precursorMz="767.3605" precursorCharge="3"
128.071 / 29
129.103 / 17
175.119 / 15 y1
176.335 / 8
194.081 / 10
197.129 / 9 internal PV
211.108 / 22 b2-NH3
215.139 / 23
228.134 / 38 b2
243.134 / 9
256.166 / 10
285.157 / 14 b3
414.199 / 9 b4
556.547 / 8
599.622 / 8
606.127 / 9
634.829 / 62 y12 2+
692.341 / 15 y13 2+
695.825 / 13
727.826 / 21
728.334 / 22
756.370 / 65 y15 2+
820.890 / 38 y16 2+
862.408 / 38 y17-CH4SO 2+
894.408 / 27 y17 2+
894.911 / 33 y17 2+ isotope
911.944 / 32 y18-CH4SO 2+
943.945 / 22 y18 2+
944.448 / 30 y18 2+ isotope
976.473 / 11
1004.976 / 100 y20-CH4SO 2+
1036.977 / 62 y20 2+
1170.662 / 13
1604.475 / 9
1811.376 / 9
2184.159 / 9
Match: VQGEVM(ox)EGADNQGAGEQGRPVR - strong
Molecular formula: C91H150N32O36S | Theoretical neutral mass: 2299.0611 Da | Bonds covered: 9 of 21 | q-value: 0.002 | Protein: Y-box-binding protein 1 (YBX1, P67809) | Position in protein: 213-234 | Protein's organism: Homo sapiens | Cleavage: one end was not made by the enzyme | Order not fixed by the main ion series: V1-Q2, G8-A9, N11-V21

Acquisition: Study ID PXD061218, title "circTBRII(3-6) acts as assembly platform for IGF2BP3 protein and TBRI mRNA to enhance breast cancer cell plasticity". Sample source (organism): Homo sapiens. Conditions of this sample: strain: MDA-MB-231; material: cell lysate; extract: RNA pull-down with biotinylated antisense probe, on-bead tryptic digest. Enzyme: trypsin. Instrument: Orbitrap Exploris 480, HCD.